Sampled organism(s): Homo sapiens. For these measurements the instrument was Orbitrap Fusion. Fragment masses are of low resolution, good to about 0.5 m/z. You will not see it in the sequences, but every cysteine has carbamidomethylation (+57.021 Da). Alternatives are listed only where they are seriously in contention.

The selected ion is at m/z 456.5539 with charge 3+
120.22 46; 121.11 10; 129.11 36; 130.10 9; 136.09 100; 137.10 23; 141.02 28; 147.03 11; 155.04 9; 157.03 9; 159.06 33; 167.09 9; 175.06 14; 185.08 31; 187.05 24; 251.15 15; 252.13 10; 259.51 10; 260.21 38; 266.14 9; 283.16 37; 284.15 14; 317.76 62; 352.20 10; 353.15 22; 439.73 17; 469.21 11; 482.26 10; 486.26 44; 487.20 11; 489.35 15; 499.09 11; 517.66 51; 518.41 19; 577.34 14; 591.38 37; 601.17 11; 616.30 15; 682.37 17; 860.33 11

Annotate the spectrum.
- 317.76: y5++
- 517.66: y9++
- 120.22: Imm-F
- 260.21: y4++
- 591.38: y10++
- 159.06: a2
- 185.08: y1
- 187.05: b2
- 353.15: y3
- 439.73: y7++
- 489.35: y8++
- 616.30: y5-H2O
- 167.09: y1-H2O

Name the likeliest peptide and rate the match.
{"GEFGVEDDR(+10.01)PAR(+10.01)": 0.99}